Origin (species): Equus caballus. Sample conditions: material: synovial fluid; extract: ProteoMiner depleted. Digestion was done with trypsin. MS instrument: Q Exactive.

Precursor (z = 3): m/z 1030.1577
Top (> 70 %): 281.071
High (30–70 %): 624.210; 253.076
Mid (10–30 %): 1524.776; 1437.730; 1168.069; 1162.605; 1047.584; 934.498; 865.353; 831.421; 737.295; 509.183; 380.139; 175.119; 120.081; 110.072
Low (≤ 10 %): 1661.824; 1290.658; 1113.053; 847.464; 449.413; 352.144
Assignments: y1 (175.119); y8 (847.464); y9 (934.498); y10 (1047.584); y11 (1162.605); y12 (1290.658); y13 (1437.730); y14 (1524.776); y15 (1661.824); y15++ (831.421); b2 (281.071); b3 (380.139); b4 (509.183); b5 (624.210); b6 (737.295); b7 (865.353); y22-NH3++ (1168.069); a2 (253.076); a3 (352.144); immonium H (110.072); immonium F (120.081)
Possible identities:
* C[Pyro-carbamidomethyl]HVEDLQATFSGVHSFQDLSSGVLTQSR	75%